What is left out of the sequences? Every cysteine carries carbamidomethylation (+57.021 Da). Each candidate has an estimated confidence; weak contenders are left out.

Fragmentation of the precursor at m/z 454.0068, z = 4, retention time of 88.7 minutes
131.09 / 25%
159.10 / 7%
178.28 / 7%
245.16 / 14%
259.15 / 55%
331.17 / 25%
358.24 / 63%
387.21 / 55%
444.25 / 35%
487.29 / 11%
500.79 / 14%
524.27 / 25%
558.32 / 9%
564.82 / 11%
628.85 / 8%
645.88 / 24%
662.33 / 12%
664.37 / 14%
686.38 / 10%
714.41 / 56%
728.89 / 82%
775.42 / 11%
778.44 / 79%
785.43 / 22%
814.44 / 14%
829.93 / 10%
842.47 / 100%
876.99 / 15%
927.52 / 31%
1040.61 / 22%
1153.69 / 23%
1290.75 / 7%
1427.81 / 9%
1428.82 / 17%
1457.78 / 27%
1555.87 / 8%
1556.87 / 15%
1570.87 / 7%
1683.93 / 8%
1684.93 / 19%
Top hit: NLLEAQQLLLHHQQK
Match confidence: 99%
Mods: none; Chemical formula: C80H133N25O23; Calculated monoisotopic mass: 1812.0006 Da; Precursor error: -1.4 ppm; Backbone bonds with an ion: 13 of 14; Precursor neutral mass: 1811.998 Da; Residues the ladder does not order: N1-L2
Annotation: z1 (131.09) | c2 (245.16) | z2 (259.15) | z5++ (331.17) | c3 (358.24) | z3 (387.21) | z7++ (444.25) | c4 (487.29) | z8++ (500.79) | z4 (524.27) | c5 (558.32) | z9++ (564.82) | z10++ (628.85) | c11++ (645.88) | z5+H (662.33) | z11++ (664.37) | c6 (686.38) | c12++ (714.41) | z12++ (728.89) | z6+H (775.42) | c13++ (778.44) | z13++ (785.43) | c7 (814.44) | c14++ (842.47) | c8 (927.52) | c9 (1040.61) | c10 (1153.69) | c11 (1290.75) | c12 (1427.81) | z12+H (1457.78) | c13 (1555.87) | c13 M+1 (1556.87) | z13+H (1570.87) | c14 (1683.93)

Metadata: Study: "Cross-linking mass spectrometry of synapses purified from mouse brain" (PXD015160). The sample under study is from Mus musculus. Experimental condition: material: hippocampal synaptosomes; treatment: DSSO cross-linking. The peptides result from digestion with trypsin. Fragmentation: ETD; instrument: LTQ Orbitrap.